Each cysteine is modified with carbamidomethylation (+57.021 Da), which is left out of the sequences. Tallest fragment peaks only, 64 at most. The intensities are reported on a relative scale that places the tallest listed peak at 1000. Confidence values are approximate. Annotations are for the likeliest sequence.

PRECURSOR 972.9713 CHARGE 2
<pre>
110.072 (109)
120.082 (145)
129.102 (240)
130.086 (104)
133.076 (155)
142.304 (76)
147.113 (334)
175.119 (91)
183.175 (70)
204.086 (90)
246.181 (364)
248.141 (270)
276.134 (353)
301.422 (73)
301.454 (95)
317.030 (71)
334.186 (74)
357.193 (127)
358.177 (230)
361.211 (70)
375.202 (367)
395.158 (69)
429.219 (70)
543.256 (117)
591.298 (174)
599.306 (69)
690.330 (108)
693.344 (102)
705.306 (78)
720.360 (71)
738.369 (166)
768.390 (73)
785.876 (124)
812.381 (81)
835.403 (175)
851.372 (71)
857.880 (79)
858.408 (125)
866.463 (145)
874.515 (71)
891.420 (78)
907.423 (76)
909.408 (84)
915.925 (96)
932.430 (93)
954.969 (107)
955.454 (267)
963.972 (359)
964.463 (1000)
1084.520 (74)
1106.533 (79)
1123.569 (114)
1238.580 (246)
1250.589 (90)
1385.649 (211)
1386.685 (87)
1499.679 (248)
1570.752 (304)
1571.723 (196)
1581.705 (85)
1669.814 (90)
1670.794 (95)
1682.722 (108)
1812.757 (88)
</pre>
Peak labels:
147.113 → y1 +K
246.181 → y2 +V
361.211 → y3 +D
591.298 → y5 +TE
738.369 → y6 +F
866.463 → y7 +K
1123.569 → y9 +QE
1238.580 → y10 +D
1385.649 → y11 +F
693.344 → y11²⁺
1499.679 → y12 +N
1570.752 → y13 +A
785.876 → y13²⁺
1669.814 → y14 +V
835.403 → y14²⁺
276.134 → b2 +QF
375.202 → b3 +V
129.102 → y1-H2O
130.086 → y1-NH3
720.360 → y6-H2O
1106.533 → y9-NH3
357.193 → b3-H2O
358.177 → b3-NH3
429.219 → b4-NH3
543.256 → b5-NH3
690.330 → b6-NH3
932.430 → b8-H2O
1682.722 → b14-NH3
891.420 → b15-NH3²⁺
248.141 → a2
963.972 → p-H2O²⁺
964.463 → p-NH3²⁺
120.082 → immonium F
First choice: QFVANFDQEKFTEDVK
Confidence: very strong, 99%
Runners-up: nothing close
Elemental formula: C88H129N21O29; Monoisotopic mass: 1943.9265 Da; Mass error: +0.8 ppm; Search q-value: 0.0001; From protein: Apolipoprotein Bb, tandem duplicate 1 isoform X1 (apobb.1, A0A8M2B7H0); Protein's organism: Danio rerio; Observed mass: 1943.928 Da; Residues the ladder does not order: Q1-F2, Q8-E9, T12-E13

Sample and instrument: Organism: Danio rerio. Label-free proteomics of the zebrafish gastrointestinal tract to identify proteins underlying sexual dimorphism in digestion, absorption and drug metabolism. Sample details: material: gastrointestinal tract. Digestion of the proteins employed trypsin. For these measurements the instrument was Q Exactive HF and fragmentation was done by HCD.